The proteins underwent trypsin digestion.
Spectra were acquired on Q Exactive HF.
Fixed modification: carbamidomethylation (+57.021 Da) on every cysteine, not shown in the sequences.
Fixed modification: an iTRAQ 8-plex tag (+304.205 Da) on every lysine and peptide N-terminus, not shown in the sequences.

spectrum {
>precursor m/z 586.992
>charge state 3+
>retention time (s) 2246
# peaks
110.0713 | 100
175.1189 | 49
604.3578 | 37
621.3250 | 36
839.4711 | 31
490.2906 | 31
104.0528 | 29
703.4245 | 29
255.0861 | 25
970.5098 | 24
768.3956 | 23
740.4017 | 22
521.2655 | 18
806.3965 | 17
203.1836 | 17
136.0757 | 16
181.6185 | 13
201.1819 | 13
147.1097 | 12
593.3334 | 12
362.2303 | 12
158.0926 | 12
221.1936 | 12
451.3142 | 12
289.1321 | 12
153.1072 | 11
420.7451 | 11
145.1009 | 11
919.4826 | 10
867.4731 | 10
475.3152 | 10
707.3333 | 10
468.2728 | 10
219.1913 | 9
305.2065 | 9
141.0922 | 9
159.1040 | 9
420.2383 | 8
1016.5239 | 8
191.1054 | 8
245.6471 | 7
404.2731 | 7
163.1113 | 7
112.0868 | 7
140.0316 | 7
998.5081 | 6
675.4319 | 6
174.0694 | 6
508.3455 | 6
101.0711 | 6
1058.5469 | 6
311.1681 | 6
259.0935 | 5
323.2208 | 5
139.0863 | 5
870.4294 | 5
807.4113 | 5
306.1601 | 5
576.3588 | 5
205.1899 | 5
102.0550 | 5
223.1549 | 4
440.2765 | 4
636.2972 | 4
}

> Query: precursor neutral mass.
Evaluating 3 × (m/z − 1.00728) gives 1757.954 Da.

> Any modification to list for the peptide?
No, none to report.

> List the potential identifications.
GIEVHIVADATSSR - secure

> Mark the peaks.
110.07 is immonium H, 175.12 is y1, 604.36 is b3, 703.42 is b4, 740.40 is b12-H2O 2+, 521.27 is y5, 806.40 is y8, 362.23 is b1, 158.09 is y1-NH3, 420.75 is b5 2+, 919.48 is y9, 475.32 is b2, 707.33 is y7, 112.09 is immonium R-NH3, 675.43 is a4, 576.36 is a3, 102.06 is immonium E, 636.30 is y6

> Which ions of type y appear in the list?
y1, y5, y6, y7, y8 and y9.